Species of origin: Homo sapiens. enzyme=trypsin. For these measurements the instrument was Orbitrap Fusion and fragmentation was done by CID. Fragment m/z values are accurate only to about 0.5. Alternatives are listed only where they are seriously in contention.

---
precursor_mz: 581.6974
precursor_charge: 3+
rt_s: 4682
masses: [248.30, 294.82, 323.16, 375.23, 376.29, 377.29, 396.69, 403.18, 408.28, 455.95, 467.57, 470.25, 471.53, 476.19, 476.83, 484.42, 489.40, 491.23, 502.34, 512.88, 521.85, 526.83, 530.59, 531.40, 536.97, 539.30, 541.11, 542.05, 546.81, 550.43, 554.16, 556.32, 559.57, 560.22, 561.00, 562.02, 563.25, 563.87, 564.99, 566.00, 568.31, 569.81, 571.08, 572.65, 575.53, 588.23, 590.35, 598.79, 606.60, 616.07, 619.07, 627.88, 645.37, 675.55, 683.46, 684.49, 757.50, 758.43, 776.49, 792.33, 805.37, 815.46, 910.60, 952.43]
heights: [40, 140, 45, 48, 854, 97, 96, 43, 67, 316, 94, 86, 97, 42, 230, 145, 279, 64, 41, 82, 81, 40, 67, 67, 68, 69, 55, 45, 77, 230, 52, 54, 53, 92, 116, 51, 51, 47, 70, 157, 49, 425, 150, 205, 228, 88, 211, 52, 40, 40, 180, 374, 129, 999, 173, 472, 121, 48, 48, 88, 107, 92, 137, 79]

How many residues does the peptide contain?
The peptide has 13 residues.

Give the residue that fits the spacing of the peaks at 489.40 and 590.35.
Measured gap 100.95 versus residue mass 101.05: a match to threonine (T).

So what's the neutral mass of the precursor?
1742.070 Da, which is the difference m/z − 1.00728 multiplied by 3.

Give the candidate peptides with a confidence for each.
[+229.1629]-AGLVIGK[+42.0106]GGETIK[+229.1629]
P(correct): 99%

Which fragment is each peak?
y1 at 376.29 | y2 at 489.40 | y3 at 590.35 | y5 at 776.49 | y7^2 at 502.34 | b5 at 683.46 | b7 at 910.60 | b7^2 at 455.95 | b8^2 at 484.42 | b9^2 at 512.88 | b11^2 at 627.88 | b12^2 at 684.49 | y6-18 at 815.46 | y8-18^2 at 521.85 | b11-18^2 at 619.07 | b12-18^2 at 675.55 | y1 iso1 at 377.29

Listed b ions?
b5, b7, b8, b9, b11 and b12.

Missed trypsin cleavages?
No site was missed.

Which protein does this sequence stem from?
Far upstream element-binding protein 1 (FUBP1, Q96AE4), residues 197 to 209 (shared; other genes: 1).